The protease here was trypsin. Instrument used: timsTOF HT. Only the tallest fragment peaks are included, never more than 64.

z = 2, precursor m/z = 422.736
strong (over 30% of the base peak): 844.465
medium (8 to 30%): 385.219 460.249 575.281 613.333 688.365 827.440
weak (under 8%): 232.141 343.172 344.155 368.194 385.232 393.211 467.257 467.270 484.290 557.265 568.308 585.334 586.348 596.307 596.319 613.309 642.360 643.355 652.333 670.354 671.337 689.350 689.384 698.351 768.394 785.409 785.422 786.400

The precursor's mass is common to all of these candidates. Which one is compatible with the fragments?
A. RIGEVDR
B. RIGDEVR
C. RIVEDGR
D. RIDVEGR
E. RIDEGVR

Which one? D, RIDVEGR. How many b and y ions does each candidate match? 3 for A, 3 for B, 5 for C, 8 for D and 5 for E.

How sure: very strong, 99%
Assignments: {"y2+": 232.14, "y3-H2O+": 343.17, "y3-NH3+": 344.16, "b3-NH3+": 368.19, "b3+": 385.22, "y4+": 460.25, "b4+": 484.29, "y5-H2O+": 557.27, "y5+": 575.28, "a5+": 585.33, "b5-NH3+": 596.31, "b5+": 613.33, "a6+": 642.36, "b6+": 670.35, "y6-NH3+": 671.34, "y6+": 688.37, "prec+": 844.47}